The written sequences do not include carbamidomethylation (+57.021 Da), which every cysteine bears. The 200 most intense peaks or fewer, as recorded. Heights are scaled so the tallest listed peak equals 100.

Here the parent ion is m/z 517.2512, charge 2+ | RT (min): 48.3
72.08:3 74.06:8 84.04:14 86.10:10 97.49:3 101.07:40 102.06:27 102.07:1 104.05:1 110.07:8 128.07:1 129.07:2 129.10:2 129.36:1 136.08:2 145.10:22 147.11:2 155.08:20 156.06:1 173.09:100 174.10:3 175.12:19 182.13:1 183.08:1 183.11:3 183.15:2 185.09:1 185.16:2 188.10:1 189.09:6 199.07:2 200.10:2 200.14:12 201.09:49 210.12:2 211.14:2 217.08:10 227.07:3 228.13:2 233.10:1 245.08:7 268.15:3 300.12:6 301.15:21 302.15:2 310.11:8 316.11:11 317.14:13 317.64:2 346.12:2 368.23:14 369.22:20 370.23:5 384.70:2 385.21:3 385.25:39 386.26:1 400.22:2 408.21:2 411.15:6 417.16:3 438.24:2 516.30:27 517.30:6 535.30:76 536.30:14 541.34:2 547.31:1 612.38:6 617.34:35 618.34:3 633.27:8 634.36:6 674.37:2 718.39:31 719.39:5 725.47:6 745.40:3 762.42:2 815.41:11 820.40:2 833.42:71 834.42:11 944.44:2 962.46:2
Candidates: {"AEDTTMPIR": 0.99}
Modifications: none
Calculated monoisotopic mass: 1032.4910 Da
Precursor mass error: -3.0 ppm
Share of listed intensity explained: 56%
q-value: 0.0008
Protein: Heterochromatin protein 1-binding protein 3 (Hp1bp3, Q3TEA8)
Stretches of unproven order: T5-M6, P7-I8
Annotation:
- 74.06: imm(T)
- 84.04: imm(E-H2O)
- 86.10: imm(L/I)
- 102.06: imm(E)
- 104.05: imm(M)
- 173.09: a2
- 174.10: a2 13C
- 175.12: y1
- 183.08: b2-H2O
- 183.15: internal PI-CO
- 189.09: internal DT-CO
- 199.07: internal DT-H2O
- 201.09: b2
- 211.14: internal PI
- 217.08: internal DT
- 227.07: internal ED-H2O
- 233.10: internal TM
- 245.08: internal ED
- 316.11: b3
- 346.12: internal EDT
- 368.23: y3-NH3
- 385.25: y3
- 386.26: y3 13C
- 408.21: y7-H2O²⁺
- 417.16: b4
- 617.34: y5
- 618.34: y5 13C
- 718.39: y6
- 719.39: y6 13C
- 815.41: y7-H2O
- 833.42: y7
- 834.42: y7 13C
- 962.46: y8

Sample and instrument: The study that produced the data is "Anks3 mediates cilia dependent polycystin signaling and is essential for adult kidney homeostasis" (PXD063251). This one is from Mus musculus. The study asks how Anks3 mediates cilia-dependent polycystin signaling in the kidney. Anks3 was immunoprecipitated from primary kidney cell cultures of an inducible Pkd1 conditional mouse line, with (Pkd1 knockout) or without (wild type) in vitro doxycycline induction, three mice each. The Anks3 interactors and phosphorylation changes were compared by label-free proteomics. Proteins were proteolysed with trypsin. The mass spectrometer was Q Exactive Plus.